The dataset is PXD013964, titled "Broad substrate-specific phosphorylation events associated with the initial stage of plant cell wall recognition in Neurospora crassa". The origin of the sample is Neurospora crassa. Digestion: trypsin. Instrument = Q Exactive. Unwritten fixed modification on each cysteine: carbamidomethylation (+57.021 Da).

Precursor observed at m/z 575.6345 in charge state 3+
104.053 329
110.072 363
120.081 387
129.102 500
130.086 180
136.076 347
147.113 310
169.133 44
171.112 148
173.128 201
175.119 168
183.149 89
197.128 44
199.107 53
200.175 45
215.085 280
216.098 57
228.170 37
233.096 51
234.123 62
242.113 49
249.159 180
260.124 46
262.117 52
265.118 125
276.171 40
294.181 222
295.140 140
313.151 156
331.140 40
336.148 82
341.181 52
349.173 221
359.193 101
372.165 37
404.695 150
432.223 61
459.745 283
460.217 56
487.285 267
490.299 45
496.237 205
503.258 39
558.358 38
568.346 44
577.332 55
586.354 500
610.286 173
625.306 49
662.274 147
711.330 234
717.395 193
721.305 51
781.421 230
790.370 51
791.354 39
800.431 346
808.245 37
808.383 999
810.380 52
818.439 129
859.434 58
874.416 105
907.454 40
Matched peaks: 147.113 -> y1, 349.173 -> y3, 496.237 -> y4, 610.286 -> y5, 711.330 -> y6, 808.383 -> y7, 404.695 -> y7²⁺, 907.454 -> y8, 228.170 -> b2, 487.285 -> b5, 586.354 -> b6, 717.395 -> b7, 818.439 -> b8, 129.102 -> y1-H2O, 130.086 -> y1-NH3, 790.370 -> y7-H2O, 791.354 -> y7-NH3, 568.346 -> b6-H2O, 800.431 -> b8-H2O, 200.175 -> a2, 558.358 -> a6, 169.133 -> internal VP-CO, 171.112 -> internal AV, 197.128 -> internal VP, 199.107 -> internal PT, 215.085 -> internal MT-H2O, 216.098 -> internal TN, 233.096 -> internal MT, 234.123 -> internal NF-CO, 242.113 -> internal TSA-H2O, 260.124 -> internal TSA, 262.117 -> internal NF, 295.140 -> internal PTN-H2O, 313.151 -> internal PTN, 359.193 -> internal VTSA, 460.217 -> internal PTNF, 662.274 -> internal PTNFSD, 104.053 -> imm(M), 120.081 -> imm(F)
Candidate: KVTSAVMTVPTNFSDK
How sure: 99%
PTMs: none
Elemental formula: C75H125N19O25S
Calculated monoisotopic mass: 1723.8815 Da
Matched intensity: 70%
Bonds covered: 11 of 15
Protein: Chaperone dnaK (NCU00692, Q7SHW2)
Location: 147-162
Neutral mass: 1723.882 Da
Residues whose order the peaks leave open: K1-V2, T3-A5, S14-D15